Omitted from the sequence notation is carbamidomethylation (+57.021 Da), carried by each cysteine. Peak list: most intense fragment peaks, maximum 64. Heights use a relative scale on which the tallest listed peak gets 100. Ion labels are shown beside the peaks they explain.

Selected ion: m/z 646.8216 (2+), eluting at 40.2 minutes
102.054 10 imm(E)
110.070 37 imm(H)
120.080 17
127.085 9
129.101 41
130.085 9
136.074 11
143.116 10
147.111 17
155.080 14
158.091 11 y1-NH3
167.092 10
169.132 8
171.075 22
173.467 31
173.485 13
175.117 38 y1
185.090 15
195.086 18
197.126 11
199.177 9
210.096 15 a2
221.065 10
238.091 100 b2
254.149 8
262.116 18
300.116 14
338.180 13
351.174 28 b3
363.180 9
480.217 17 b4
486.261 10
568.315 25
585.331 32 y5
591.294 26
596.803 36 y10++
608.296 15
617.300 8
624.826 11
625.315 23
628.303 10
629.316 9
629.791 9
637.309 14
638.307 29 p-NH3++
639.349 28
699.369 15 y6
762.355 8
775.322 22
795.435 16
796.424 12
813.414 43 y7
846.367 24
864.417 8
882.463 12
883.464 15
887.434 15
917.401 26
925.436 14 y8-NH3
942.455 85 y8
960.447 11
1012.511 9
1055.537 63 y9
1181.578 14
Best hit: (carb)-GHLENNPALER - high, 90%
PTMs: carbamylation on the N-terminus
Theoretical neutral mass: 1291.6269 Da
Precursor error: +1.3 ppm
Explained intensity: 44%
Neutral mass: 1291.629 Da
Residues the ladder does not order: P7-E10

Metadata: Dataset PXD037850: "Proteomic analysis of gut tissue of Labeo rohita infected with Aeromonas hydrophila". Biological source: Labeo rohita. Recorded for this sample: material: intestine tissue; treatment: vehicle (PBS injection); time: 48 hours post infection. Digestion enzyme: trypsin. Note that the data were acquired on Orbitrap Fusion with HCD fragmentation.